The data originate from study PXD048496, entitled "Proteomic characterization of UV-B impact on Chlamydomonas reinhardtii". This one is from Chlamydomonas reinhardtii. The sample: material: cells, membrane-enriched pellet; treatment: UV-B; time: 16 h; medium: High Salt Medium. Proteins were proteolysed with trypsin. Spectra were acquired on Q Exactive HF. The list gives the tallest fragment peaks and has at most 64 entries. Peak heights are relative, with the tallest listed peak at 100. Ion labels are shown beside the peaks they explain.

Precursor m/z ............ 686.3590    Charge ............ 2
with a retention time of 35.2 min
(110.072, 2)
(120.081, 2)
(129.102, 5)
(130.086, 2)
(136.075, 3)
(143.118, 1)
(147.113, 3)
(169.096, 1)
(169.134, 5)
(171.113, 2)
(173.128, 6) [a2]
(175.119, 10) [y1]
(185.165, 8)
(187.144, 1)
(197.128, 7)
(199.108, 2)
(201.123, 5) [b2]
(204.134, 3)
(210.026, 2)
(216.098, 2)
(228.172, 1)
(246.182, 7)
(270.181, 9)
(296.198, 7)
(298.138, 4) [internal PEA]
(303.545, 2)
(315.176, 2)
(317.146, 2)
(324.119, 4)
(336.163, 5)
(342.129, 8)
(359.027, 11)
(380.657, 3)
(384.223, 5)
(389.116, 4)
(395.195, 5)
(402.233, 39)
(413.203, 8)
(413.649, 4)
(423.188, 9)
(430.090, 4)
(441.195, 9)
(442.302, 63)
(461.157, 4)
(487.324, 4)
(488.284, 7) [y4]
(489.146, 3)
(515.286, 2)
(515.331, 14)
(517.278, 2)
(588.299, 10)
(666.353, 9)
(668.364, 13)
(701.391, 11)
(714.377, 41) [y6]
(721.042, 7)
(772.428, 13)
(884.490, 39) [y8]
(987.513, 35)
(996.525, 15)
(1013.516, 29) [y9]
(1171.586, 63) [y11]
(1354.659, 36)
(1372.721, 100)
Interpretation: SISAEGLPEAIER
Certainty: confident, 98%
Competing matches: none in contention
Calculated mass: 1370.7042 Da; Bond coverage: 6 of 12; Protein match: Uncharacterized protein (CHLRE_16g658526v5, A0A2K3CTC6); Location: 242-254; Measured neutral mass: 1370.703 Da; Residues whose order the peaks leave open: S1-I2, S3-A4, G6-L7, P8-E9, A10-E12
Likely also present: VIGINTAIADPTGK (2+), giving y1 147.113, y2 204.134, b3 270.181, y4 402.233, y6 588.299, y10 987.513